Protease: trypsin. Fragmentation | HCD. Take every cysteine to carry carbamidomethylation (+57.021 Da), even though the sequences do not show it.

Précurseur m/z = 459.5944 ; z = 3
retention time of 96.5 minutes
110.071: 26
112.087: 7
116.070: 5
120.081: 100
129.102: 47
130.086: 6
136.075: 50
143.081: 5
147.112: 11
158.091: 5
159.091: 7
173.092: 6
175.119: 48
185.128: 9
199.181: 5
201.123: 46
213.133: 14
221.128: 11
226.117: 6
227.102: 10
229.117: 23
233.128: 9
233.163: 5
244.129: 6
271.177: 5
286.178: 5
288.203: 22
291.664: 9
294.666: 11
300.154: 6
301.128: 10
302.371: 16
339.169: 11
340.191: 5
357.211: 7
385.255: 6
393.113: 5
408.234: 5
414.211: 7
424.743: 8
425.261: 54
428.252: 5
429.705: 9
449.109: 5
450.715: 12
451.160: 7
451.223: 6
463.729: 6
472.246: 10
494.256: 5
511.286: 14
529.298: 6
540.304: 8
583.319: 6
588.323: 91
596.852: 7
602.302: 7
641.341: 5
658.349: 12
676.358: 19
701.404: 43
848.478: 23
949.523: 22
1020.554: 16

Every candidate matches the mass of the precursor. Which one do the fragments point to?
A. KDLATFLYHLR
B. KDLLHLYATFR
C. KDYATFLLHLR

Choice A (KDLATFLYHLR).

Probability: 99%
Annotated peaks: imm. H = 110.071, imm. R-NH3 = 112.087, imm. F = 120.081, imm. Y = 136.075, y1-NH3 = 158.091, internal-AT = 173.092, y1 = 175.119, internal-LA = 185.128, internal-DL-CO = 201.123, y3^2+ = 213.133, b2-H2O = 226.117, b2-NH3 = 227.102, internal-DL = 229.117, b2 = 244.129, y2-NH3 = 271.177, internal-LAT = 286.178, y2 = 288.203, y4^2+ = 294.666, internal-DLA = 300.154, internal-YH = 301.128, b3-NH3 = 340.191, b3 = 357.211, y3-NH3 = 408.234, internal-LYH = 414.211, y6^2+ = 424.743, y3 = 425.261, b4 = 428.252, b5-H2O = 511.286, b5 = 529.298, y4 = 588.323, b6-H2O = 658.349, b6 = 676.358, y5 = 701.404, y6 = 848.478, y7 = 949.523, y8 = 1020.554